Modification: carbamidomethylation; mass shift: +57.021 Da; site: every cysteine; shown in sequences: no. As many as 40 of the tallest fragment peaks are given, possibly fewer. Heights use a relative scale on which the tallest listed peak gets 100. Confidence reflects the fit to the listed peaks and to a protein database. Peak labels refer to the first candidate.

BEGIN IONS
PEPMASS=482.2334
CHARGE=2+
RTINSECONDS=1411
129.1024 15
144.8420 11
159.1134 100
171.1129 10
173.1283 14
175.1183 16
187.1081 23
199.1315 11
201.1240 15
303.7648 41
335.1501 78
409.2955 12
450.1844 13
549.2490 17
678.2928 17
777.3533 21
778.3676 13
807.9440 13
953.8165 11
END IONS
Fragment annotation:
159.1134 → a2
175.1183 → y1
187.1081 → b2
335.1501 → y2
450.1844 → y3
549.2490 → y4
678.2928 → y5
777.3533 → y6
Peptide matches:
- SVVEVDCR [firm, 99%]
Modified residues: only the fixed ones; Molecular formula: C38H66N12O15S; Error: +3.2 ppm; Cleavages seen: 6 of 7; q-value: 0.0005

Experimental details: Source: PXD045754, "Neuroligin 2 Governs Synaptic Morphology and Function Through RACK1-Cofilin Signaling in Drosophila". Source species: Drosophila melanogaster. Recorded for this sample: extract: affinity pull-down. Enzyme: trypsin. Note that the data were acquired on Q Exactive with HCD fragmentation.